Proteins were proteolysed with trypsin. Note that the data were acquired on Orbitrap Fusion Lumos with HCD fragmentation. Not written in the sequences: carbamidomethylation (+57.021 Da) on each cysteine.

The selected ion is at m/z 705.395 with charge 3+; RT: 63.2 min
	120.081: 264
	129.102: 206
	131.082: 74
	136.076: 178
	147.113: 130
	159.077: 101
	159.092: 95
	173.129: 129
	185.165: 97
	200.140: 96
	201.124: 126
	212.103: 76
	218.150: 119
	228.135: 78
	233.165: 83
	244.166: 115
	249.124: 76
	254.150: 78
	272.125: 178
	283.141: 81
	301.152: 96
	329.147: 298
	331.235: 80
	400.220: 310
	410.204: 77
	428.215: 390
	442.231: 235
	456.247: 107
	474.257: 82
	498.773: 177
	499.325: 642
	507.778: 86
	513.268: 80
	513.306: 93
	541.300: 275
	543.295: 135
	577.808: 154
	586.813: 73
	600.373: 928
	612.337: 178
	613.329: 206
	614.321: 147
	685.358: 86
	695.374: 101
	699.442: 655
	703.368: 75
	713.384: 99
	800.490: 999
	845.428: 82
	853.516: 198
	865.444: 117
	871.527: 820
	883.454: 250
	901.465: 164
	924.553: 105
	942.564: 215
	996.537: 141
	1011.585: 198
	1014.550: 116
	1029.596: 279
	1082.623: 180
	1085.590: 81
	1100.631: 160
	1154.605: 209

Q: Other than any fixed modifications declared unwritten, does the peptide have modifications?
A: No.

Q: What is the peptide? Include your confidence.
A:
- VGDGVIATSTLASAATVTPALAK, 0.99

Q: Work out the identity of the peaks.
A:
ion	m/z
y8	800.49
y6	600.37
y9	871.53
y7	699.44
y5	499.33
b5	428.22
a5	400.22
b4	329.15
y11	1029.60
b6	541.30
b10-H2O	883.45
y10	942.56
b13-H2O	1154.61
a2	129.10
y9-H2O	853.52
y11-H2O	1011.59
y12-H2O	1082.62
b7	612.34
b3	272.13
b10	901.47
y12	1100.63
b11-H2O	996.54
y1	147.11
y2-NH3	201.12
y2	218.15
b11	1014.55
y10-H2O	924.55
internal AS	159.08
b8-H2O	695.37
b8	713.38
y2-H2O	200.14
a4	301.15
a6	513.31
b12	1085.59
y3	331.24
b5-H2O	410.20
internal AS-CO	131.08

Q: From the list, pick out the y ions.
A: y1, y2, y3, y5, y6, y7, y8, y9, y10, y11 and y12.

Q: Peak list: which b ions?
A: b3, b4, b5, b6, b7, b8, b10, b11 and b12.

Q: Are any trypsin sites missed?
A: It has none.